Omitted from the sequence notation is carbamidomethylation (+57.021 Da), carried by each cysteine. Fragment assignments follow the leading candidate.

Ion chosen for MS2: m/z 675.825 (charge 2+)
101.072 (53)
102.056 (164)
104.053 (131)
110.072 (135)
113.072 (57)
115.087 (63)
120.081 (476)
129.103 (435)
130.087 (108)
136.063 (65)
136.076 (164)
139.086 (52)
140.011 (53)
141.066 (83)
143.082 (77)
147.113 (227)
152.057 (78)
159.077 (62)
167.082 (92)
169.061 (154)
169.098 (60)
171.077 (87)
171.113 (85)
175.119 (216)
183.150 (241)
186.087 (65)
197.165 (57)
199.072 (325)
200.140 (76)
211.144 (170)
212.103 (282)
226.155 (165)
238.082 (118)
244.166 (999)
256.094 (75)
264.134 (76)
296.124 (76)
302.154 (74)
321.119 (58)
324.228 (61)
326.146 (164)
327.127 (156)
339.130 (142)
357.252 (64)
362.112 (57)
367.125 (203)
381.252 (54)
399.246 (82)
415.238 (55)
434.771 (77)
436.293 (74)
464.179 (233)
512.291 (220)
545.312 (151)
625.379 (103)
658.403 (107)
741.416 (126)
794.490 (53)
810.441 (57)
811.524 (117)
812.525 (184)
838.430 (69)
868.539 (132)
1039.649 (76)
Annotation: 147.113 y1 +K, 244.166 y2 +P, 357.252 y3 +I, 545.312 y5 +GM, 658.403 y6 +L, 868.539 y8 +PL, 434.771 y8^2, 129.103 y1-H2O, 130.087 y1-NH3, 226.155 y2-H2O, 169.061 b2-H2O, 256.094 b3-H3PO4, 102.056 a1, 159.077 a2, 302.154 internal LGM, 324.228 internal PLL, 381.252 internal PLLG, 415.238 internal LLGM, 512.291 internal PLLGM, 625.379 internal PLLGMI, 104.053 immonium M
Candidates:
  EGS[Phospho]EPLLGMIPK: confident, 99%
Modifications: phosphorylation on S3
Formula: C56H96N13O21PS
From protein: DNA replication regulator Sld3 C-terminal domain-containing protein (NCU03072, Q7SDT8)
Residues: 659-670
Species: Neurospora crassa
Measured neutral mass: 1349.635 Da
Order not fixed by the main ion series: E1-E4, P5-L6, G8-M9

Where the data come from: Biological source: Neurospora crassa. Recorded for this sample: strain: FGSC 2489; genotype: wild type; medium: Vogel's salts, pre-grown on 2% sucrose; treatment: glucomannodextrins; dose: 2 mM; time: 2 minute; extract: IMAC phosphopeptide enrichment. Digest: trypsin. Acquisition instrument: Q Exactive.